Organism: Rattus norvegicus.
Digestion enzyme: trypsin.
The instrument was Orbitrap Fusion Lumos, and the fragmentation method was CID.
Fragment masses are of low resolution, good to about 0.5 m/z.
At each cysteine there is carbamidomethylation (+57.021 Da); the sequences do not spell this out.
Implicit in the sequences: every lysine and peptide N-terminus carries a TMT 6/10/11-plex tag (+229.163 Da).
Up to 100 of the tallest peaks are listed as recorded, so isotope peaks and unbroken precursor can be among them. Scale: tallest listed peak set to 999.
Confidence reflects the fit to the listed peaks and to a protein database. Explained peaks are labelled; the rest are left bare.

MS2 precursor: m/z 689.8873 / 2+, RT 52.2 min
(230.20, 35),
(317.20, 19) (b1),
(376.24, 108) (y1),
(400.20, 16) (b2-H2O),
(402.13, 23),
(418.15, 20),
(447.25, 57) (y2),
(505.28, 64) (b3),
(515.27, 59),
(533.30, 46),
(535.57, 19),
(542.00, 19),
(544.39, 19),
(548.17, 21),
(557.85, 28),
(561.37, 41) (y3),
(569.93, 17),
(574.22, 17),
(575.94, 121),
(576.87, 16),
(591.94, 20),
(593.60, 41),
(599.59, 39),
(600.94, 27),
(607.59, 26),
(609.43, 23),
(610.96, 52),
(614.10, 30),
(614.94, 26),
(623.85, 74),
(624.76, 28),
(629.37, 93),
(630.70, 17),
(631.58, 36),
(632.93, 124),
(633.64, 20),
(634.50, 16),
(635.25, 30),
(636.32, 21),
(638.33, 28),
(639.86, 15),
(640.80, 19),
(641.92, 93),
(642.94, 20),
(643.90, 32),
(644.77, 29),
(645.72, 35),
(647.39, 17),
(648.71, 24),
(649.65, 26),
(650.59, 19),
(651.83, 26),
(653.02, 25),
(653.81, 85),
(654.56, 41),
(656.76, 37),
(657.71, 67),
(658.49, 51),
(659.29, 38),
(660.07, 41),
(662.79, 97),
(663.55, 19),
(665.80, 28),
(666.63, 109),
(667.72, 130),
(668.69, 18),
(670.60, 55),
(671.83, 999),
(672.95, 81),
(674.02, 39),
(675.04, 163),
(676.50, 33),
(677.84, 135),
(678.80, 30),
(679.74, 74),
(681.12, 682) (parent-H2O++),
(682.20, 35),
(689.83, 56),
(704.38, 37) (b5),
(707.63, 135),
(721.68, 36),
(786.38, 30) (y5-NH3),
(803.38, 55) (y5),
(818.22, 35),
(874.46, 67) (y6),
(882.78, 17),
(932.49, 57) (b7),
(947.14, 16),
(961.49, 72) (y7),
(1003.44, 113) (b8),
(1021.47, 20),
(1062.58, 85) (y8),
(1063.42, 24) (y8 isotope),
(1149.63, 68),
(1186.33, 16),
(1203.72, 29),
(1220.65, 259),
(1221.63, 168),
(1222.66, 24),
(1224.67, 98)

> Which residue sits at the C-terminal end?
Lysine (K)

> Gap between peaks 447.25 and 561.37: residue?
Here the gap is 114.12, a match for asparagine (N) with its residue mass of 114.04.

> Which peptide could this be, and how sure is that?
STSAQNNAK
ID confidence: 99%